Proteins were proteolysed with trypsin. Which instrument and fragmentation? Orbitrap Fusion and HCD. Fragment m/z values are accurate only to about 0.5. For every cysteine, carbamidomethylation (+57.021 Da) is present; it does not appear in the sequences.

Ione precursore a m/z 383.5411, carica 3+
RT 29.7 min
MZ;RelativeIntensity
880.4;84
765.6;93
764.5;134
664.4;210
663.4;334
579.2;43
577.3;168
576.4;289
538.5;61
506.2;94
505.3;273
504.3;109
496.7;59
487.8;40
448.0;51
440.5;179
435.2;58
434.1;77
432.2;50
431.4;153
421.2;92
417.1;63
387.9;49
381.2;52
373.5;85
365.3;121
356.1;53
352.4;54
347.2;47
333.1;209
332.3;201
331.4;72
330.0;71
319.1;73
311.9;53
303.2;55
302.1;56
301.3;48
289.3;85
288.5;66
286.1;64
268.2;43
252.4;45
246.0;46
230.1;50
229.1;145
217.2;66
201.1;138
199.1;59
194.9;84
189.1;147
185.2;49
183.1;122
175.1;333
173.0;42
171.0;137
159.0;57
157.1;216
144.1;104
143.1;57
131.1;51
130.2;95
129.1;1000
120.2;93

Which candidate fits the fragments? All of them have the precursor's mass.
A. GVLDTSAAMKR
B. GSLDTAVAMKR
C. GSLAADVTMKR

The peptide is GVLDTSAAMKR (A). How many b and y ions match? 14 for A, 7 for B and 6 for C.

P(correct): 99%
Assignments: {"175.1": "y(1)", "505.3": "y(4)", "576.4": "y(5)", "663.4": "y(6)", "332.3": "y(6)++", "764.5": "y(7)", "440.5": "y(8)++", "157.1": "b(2)", "431.4": "y(8)-H2O++", "129.1": "a(2)", "506.2": "y(4) 13C"}